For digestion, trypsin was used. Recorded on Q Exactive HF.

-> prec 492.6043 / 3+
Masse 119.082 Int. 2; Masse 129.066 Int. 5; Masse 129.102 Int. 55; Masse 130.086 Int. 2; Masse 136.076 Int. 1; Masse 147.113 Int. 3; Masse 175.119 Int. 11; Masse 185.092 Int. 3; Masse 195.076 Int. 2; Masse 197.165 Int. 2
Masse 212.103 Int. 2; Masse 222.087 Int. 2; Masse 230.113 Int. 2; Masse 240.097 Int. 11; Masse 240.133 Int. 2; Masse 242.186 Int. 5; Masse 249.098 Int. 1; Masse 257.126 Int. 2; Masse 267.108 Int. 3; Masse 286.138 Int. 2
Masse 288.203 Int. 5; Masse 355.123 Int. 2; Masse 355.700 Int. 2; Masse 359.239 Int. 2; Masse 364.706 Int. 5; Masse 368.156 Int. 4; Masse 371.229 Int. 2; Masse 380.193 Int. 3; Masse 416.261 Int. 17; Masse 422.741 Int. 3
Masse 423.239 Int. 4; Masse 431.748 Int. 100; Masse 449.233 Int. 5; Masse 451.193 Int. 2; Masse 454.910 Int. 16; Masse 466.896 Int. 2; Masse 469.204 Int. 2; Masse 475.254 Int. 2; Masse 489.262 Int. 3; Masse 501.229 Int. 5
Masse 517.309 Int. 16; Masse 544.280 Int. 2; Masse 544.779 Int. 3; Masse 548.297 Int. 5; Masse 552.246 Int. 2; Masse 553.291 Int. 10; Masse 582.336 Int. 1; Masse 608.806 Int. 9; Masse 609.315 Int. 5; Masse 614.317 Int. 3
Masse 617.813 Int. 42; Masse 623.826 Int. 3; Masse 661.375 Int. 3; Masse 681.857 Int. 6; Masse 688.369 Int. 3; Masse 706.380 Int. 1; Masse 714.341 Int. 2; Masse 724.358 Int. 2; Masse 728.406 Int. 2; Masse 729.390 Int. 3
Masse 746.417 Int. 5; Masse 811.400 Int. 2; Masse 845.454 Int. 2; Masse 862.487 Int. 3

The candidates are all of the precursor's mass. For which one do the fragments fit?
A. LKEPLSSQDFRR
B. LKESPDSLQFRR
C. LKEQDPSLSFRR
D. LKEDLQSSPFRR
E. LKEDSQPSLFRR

Answer C: LKEQDPSLSFRR.

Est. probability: 0.99
Assigned peaks: [(175.119, "y1"), (185.092, "internal PS"), (242.186, "b2"), (371.229, "b3"), (422.741, "y7-H2O++"), (423.239, "y7-NH3++"), (431.748, "y7++"), (454.910, "y11+++"), (489.262, "y8++"), (501.229, "internal KEQD"), (544.280, "y9-H2O++"), (544.779, "y9-NH3++"), (548.297, "y4-NH3"), (553.291, "y9++"), (608.806, "y10-H2O++"), (614.317, "b5"), (617.813, "y10++"), (661.375, "y5-NH3"), (681.857, "y11++"), (845.454, "y7-NH3"), (862.487, "y7")]